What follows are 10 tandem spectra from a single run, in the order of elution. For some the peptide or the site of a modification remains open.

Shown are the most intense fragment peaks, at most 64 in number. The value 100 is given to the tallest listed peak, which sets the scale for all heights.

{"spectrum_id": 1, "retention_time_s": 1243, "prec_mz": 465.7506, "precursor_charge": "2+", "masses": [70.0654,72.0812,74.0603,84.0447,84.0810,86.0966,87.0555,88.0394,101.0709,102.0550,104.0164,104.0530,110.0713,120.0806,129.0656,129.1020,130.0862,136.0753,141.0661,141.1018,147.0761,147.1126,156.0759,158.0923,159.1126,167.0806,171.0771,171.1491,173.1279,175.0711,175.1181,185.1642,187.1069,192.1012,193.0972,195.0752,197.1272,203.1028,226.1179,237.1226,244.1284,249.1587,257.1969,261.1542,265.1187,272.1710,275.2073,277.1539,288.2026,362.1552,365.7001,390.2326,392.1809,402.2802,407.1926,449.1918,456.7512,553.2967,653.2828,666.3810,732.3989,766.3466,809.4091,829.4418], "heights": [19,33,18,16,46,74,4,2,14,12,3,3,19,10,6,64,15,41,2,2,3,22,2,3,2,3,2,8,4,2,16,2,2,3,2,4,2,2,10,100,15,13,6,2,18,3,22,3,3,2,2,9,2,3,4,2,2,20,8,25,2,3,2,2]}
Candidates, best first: not identified
Neutral mass: 929.487 Da

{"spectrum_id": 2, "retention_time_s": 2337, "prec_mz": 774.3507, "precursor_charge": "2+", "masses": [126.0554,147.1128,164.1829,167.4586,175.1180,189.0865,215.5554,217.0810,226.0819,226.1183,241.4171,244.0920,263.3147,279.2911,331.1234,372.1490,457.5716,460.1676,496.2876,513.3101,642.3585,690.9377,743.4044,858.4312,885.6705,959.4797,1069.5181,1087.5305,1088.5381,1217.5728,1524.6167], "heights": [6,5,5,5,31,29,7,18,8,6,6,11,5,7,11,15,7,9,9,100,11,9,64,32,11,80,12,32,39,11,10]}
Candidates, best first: none found
Neutral mass: 1546.687 Da

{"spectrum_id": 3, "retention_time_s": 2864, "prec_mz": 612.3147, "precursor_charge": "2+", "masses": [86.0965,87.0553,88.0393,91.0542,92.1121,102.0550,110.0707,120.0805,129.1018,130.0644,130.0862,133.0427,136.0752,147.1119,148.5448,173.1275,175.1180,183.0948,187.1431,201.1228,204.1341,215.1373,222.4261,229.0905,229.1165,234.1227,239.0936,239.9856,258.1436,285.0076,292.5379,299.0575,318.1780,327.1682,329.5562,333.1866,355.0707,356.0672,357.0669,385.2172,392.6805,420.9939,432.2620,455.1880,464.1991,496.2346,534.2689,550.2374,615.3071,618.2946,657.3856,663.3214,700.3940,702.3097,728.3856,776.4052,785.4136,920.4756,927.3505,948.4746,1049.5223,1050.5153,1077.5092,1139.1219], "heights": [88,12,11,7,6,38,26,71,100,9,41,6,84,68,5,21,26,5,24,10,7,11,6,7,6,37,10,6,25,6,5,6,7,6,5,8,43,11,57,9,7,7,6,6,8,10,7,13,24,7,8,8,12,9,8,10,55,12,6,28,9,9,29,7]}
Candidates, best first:
1. RLDETIGYEK	90%
PTMs: none
Precursor mass error: -3.7 ppm
Neutral mass: 1222.615 Da
Fragment annotation: 86.0965 (immonium L/I) | 88.0393 (immonium D) | 102.0550 (immonium E) | 129.1018 (y1-18) | 130.0862 (y1-17) | 136.0752 (immonium Y) | 147.1119 (y1) | 258.1436 (y2-18) | 385.2172 (b3) | 496.2346 (y4) | 534.2689 (y9^2+) | 615.3071 (b5) | 700.3940 (a6) | 728.3856 (b6) | 785.4136 (b7) | 920.4756 (a8) | 948.4746 (b8) | 1049.5223 (y9-18) | 1050.5153 (y9-17) | 1077.5092 (b9)

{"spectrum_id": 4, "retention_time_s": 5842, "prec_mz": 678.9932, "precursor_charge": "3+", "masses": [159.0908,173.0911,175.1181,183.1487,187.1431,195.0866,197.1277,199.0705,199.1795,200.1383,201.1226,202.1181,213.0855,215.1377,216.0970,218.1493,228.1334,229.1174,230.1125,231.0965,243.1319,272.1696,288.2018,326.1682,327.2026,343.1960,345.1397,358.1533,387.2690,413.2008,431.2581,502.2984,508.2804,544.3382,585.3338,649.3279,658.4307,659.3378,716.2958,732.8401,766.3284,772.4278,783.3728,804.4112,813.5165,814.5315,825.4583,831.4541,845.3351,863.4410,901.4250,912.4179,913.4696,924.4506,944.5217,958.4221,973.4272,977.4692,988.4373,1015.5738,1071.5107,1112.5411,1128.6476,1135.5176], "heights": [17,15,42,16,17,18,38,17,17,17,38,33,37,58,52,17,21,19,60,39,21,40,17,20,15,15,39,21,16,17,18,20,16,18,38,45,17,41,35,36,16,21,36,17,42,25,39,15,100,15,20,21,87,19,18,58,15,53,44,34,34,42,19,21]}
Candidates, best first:
1. GHYTEGAELVDNVM[Oxidation]DVIR picked at isotope +1	90%
PTMs: oxidation on M14
Neutral mass: 2033.958 Da (M+1 peak)
Fragment annotation: 175.1181 (y1) | 195.0866 (b2) | 288.2018 (y2) | 358.1533 (b3) | 387.2690 (y3) | 502.2984 (y4) | 585.3338 (y5-64) | 649.3279 (y5) | 716.2958 (b7) | 845.3351 (b8) | 913.4696 (y8-64) | 958.4221 (b9) | 977.4692 (y8)

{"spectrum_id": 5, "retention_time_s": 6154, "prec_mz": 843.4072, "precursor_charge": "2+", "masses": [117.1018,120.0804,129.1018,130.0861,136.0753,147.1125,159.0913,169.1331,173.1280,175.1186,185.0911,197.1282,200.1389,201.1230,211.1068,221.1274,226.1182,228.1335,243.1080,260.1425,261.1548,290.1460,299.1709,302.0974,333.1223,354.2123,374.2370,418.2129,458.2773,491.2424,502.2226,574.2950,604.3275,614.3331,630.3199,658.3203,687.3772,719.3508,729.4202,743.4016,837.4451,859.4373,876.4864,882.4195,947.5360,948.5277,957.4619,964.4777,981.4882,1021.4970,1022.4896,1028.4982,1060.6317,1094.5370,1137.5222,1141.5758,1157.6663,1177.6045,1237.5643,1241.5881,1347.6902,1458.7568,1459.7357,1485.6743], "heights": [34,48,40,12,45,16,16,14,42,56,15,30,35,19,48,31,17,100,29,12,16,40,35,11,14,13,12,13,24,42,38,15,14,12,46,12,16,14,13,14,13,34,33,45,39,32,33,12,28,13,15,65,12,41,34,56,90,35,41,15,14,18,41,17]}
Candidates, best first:
1. SPSC[Carbamidomethyl]LLADNILPDDR	85%
2. another sequence or form	15%
PTMs: carbamidomethylation on C4
Precursor mass error: -5.4 ppm
Neutral mass: 1684.800 Da
Fragment annotation: 175.1186 (y1) | 185.0911 (b2) | 290.1460 (y2) | 502.2226 (y4) | 658.3203 (b6) | 957.4619 (y8) | 1028.4982 (y9) | 1141.5758 (y10)
Probable co-eluting peptide: VQADDPIAFNQLINK (2+), giving 147.1125 (y1) | 228.1335 (b2) | 261.1548 (y2) | 299.1709 (b3) | 374.2370 (y3) | 729.4202 (y6) | 876.4864 (y7) | 1157.6663 (y10) | 1458.7568 (y13)

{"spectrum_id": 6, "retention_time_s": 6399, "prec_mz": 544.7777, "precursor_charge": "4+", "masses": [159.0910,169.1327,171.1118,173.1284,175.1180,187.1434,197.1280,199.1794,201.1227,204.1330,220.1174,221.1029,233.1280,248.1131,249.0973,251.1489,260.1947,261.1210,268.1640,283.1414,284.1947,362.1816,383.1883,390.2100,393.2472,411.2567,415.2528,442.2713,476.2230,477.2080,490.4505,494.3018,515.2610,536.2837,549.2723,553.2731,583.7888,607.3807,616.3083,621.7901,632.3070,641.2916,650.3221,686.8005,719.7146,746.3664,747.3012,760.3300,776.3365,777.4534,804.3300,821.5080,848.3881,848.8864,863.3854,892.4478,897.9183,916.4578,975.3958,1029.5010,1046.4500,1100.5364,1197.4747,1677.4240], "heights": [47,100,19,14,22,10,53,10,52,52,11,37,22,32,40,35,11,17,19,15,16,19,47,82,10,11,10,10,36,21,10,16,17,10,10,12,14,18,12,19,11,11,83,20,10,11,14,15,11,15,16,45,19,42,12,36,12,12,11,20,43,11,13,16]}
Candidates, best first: no confident match
Neutral mass: 2175.082 Da

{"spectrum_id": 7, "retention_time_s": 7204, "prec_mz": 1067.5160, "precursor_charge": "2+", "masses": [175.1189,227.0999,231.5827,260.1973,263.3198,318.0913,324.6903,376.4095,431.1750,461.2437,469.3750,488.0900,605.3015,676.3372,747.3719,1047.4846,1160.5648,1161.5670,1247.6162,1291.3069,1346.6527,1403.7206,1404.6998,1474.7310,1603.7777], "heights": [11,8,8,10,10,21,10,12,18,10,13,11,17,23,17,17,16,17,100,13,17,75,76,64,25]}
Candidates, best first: unknown
Neutral mass: 2133.017 Da

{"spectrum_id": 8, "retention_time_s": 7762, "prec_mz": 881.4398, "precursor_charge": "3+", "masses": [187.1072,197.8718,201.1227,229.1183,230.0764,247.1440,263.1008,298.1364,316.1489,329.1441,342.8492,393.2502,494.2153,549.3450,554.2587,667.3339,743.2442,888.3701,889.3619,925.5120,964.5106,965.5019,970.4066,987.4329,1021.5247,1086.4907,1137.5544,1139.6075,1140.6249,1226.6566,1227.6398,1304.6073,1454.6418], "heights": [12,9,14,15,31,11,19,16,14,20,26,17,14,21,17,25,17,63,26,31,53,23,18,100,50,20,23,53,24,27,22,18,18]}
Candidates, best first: no confident match
Neutral mass: 2641.298 Da

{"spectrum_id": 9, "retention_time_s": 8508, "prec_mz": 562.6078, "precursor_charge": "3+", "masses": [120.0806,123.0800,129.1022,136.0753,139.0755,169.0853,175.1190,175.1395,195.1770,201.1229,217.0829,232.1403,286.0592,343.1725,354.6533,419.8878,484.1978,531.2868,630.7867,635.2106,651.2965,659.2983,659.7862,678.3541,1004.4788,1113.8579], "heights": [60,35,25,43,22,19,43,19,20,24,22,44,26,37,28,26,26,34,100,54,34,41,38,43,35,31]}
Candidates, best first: unknown
Neutral mass: 1684.802 Da

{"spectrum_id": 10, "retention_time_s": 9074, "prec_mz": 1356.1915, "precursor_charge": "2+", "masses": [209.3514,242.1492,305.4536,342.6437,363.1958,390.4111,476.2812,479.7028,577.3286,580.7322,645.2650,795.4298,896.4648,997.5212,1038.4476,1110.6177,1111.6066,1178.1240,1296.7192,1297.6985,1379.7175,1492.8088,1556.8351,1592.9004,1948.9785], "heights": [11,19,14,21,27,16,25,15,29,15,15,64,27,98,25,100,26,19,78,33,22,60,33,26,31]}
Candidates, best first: unknown
Neutral mass: 2710.368 Da

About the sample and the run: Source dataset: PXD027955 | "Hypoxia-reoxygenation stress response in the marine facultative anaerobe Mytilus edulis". Species sampled: Mytilus edulis. Sample details: material: digestive gland mitochondria; extract: phosphoprotein enrichment; treatment: normoxic control. The protease used was trypsin. Instrument | Q Exactive.